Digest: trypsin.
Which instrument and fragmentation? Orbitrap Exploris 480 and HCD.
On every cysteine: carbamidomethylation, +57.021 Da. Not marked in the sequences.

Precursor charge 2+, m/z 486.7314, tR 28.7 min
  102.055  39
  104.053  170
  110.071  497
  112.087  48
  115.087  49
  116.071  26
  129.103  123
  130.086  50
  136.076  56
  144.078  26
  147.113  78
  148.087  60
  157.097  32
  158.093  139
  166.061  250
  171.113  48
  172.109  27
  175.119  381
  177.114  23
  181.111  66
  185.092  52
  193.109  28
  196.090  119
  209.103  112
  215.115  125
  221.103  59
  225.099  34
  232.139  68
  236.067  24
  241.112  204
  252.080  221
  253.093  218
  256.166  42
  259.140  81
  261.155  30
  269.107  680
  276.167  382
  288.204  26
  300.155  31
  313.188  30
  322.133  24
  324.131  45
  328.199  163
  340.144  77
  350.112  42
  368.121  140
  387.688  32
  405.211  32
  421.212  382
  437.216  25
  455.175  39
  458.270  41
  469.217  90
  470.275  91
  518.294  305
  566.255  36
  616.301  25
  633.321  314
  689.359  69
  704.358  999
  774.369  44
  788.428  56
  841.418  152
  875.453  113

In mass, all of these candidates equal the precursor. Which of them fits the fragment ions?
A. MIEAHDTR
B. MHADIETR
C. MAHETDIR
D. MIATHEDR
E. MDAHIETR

Which one? B, MHADIETR. b and y ions matched to peaks: 4 for A, 11 for B, 6 for C, 3 for D and 7 for E.

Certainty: confident
Fragment matches: y1 +R = 175.119, y2 +T = 276.167, y3 +E = 405.211, y4 +I = 518.294, y5 +D = 633.321, y6 +A = 704.358, y7 +H = 841.418, y7++ = 421.212, b2 +MH = 269.107, b3 +A = 340.144, b4 +D = 455.175, y1-NH3 = 158.093, y2-NH3 = 259.140, y5-NH3 = 616.301, b3-H2O = 322.133, a2 = 241.112, int(HA) = 209.103, int(ADI) = 300.155, int(HAD) = 324.131, int(HADI) = 437.216, imm(E) = 102.055, imm(M) = 104.053, imm(H) = 110.071, imm(R-NH3) = 112.087